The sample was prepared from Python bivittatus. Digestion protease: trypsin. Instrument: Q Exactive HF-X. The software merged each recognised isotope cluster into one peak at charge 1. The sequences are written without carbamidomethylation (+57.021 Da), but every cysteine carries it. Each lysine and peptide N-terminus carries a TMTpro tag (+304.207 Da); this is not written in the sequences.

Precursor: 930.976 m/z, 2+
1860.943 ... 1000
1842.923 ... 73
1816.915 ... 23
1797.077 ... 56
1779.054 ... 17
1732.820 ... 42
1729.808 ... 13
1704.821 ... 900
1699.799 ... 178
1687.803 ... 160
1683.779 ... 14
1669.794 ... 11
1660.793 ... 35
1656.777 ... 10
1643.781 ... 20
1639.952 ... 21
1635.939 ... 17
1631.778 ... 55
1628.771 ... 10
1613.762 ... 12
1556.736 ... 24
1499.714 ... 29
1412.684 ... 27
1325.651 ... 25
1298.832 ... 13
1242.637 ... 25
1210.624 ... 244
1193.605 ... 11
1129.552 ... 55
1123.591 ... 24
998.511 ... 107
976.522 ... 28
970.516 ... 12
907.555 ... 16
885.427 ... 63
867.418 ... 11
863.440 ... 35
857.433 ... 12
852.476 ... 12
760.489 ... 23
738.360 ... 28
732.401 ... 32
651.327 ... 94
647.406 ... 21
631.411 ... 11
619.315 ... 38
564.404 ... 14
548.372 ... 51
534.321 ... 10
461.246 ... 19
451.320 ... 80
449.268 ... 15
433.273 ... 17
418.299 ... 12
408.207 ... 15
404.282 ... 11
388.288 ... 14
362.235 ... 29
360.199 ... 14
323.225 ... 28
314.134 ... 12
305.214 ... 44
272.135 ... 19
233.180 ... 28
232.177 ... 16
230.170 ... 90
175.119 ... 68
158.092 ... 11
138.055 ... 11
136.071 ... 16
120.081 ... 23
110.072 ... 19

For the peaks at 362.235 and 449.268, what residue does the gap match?
Spacing 87.033 -> serine (S), residue mass 87.032.

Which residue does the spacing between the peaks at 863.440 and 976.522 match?
The gap comes to 113.082. The residue that fits is leucine or isoleucine (L/I), residue mass 113.084.

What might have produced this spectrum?
GSSDSFLMLGTTANR
Assignment confidence: confident

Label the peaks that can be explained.
immonium F = 120.081 | y1-NH3 = 158.092 | y1 = 175.119 | y2-NH3 = 272.135 | intact tag = 305.214 | y3 = 360.199 | b1 = 362.235 | b2 = 449.268 | y4 = 461.246 | y6 = 619.315 | b4 = 651.327 | y7 = 732.401 | b5 = 738.360 | a6 = 857.433 | y8 = 863.440 | b6-H2O = 867.418 | b6 = 885.427 | a7 = 970.516 | y9 = 976.522 | b7 = 998.511 | y10 = 1123.591 | b8 = 1129.552 | y11-NH3 = 1193.605 | y11 = 1210.624 | b9 = 1242.637 | y12 = 1325.651 | y13 = 1412.684 | y14 = 1499.714 | b14-NH3 = 1669.794 | precursor = 1860.943

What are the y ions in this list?
y1, y3, y4, y6, y7, y8, y9, y10, y11, y12, y13 and y14.

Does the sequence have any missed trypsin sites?
No missed cleavages.

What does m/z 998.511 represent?
The m/z 998.511 peak is b7, meaning the first 7 residues (GSSDSFL), charge 1+.